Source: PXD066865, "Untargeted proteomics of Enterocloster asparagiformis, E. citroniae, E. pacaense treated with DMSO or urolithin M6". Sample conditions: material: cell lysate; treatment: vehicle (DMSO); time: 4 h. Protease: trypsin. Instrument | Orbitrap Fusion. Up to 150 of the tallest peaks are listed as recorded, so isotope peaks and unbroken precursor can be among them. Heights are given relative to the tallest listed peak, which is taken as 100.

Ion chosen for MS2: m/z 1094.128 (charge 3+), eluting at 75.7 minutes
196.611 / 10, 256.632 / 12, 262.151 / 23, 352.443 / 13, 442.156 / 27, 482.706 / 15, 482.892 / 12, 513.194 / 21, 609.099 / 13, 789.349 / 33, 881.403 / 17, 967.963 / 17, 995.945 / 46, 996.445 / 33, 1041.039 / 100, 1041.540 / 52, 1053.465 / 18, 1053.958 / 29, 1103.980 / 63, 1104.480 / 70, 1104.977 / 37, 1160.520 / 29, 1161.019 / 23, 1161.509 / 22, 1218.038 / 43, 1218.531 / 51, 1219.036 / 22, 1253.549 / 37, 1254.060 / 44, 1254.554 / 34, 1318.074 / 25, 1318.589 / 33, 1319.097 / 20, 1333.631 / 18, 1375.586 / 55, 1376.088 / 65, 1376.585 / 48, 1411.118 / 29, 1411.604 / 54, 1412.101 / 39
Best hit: DGTDAADEADITDGGDALGTGNREQEGGSQDSR
Confidence: fairly confident
PTMs: none
Molecular formula: C125H198N42O62
Calculated monoisotopic mass: 3279.3632 Da
Intensity explained: 68%
Backbone bonds with an ion: 12 of 32
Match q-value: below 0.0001
Protein match: Alpha,alpha-phosphotrehalase (treC, A0ABV1D0W0)
What each peak is:
262.151	y2
789.349	y15^2
881.403	y17^2
995.945	y20^2
1053.465	y21^2
1103.980	y22^2
1160.520	y23^2
1218.038	y24^2
1253.549	y25^2
1318.074	y26^2
1375.586	y27^2
1411.118	y28^2
442.156	b5-H2O
513.194	b6-H2O
996.445	y20^2 isotope
1053.958	y21^2 isotope
1104.480	y22^2 isotope
1104.977	y22^2 2nd isotope
1161.019	y23^2 isotope
1218.531	y24^2 isotope
1219.036	y24^2 2nd isotope
1254.060	y25^2 isotope
1254.554	y25^2 2nd isotope
1376.088	y27^2 isotope
1376.585	y27^2 2nd isotope